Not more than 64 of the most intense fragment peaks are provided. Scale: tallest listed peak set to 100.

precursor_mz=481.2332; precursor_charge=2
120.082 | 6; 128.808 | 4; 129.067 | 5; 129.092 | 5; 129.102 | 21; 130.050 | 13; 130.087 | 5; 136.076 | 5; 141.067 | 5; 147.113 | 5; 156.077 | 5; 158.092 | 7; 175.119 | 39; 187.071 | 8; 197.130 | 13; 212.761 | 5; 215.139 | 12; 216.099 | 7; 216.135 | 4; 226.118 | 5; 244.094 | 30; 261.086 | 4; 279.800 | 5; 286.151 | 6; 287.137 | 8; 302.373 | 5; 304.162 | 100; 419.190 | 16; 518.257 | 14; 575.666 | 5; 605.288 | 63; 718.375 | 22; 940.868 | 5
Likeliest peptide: GGELSVDER
Assignment confidence: 0.99
Molecular formula: C38H64N12O17
Intensity explained: 69%
Bond coverage: 6 of 8
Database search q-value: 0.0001
Peptide ends: one end was not made by the enzyme
Order not shown by the fragments: G1-E3
Explained peaks: y1-17 (158.092), y1 (175.119), GE internal (187.071), a3 (216.099), b3 (244.094), y2-18 (286.151), y2-17 (287.137), y2 (304.162), y3 (419.190), y4 (518.257), y5 (605.288), y6 (718.375)

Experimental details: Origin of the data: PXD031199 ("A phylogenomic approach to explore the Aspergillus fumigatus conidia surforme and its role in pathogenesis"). Conditions of this sample: material: conidial surface peptides (trypsin shaving); medium: potato dextrose agar. Peptides were generated by digestion with trypsin. Acquired on Q Exactive HF.